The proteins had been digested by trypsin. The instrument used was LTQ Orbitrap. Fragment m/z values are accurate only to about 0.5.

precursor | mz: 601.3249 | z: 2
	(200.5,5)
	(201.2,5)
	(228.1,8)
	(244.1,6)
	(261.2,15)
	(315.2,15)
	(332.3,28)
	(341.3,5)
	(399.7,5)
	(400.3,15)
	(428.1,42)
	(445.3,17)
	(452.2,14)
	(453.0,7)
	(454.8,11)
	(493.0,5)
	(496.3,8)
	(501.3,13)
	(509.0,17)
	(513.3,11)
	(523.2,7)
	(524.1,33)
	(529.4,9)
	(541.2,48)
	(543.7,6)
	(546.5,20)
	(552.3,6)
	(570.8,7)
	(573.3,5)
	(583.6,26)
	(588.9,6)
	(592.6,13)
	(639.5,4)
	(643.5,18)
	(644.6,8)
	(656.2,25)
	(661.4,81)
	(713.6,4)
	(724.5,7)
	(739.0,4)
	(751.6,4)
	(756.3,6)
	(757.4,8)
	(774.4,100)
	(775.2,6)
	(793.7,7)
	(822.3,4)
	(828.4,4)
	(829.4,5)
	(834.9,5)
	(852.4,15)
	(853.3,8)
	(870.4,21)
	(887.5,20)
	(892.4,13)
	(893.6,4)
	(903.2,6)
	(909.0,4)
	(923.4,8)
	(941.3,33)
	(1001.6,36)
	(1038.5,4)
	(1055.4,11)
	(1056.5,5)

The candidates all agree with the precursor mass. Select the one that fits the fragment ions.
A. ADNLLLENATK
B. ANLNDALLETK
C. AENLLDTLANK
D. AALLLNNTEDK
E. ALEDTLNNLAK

C. b and y ions matched in the spectrum: 1 for A, 4 for B, 18 for C, 1 for D and 5 for E.

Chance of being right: 0.99
Explained peaks: {"b2": 201.2, "y2-NH3": 244.1, "y2": 261.2, "b3": 315.2, "y3": 332.3, "a4": 400.3, "b4": 428.1, "y4": 445.3, "y9++": 501.3, "a5": 513.3, "b5-H2O": 523.2, "b5": 541.2, "y5": 546.5, "precursor-H2O++": 592.6, "b6": 656.2, "y6": 661.4, "y7-H2O": 756.3, "b7": 757.4, "y7": 774.4, "b8-H2O": 852.4, "b8-H2O iso1": 853.3, "b8": 870.4, "y8": 887.5, "b9-H2O": 923.4, "b9": 941.3, "y9": 1001.6, "b10-NH3": 1038.5, "b10": 1055.4, "b10 iso1": 1056.5}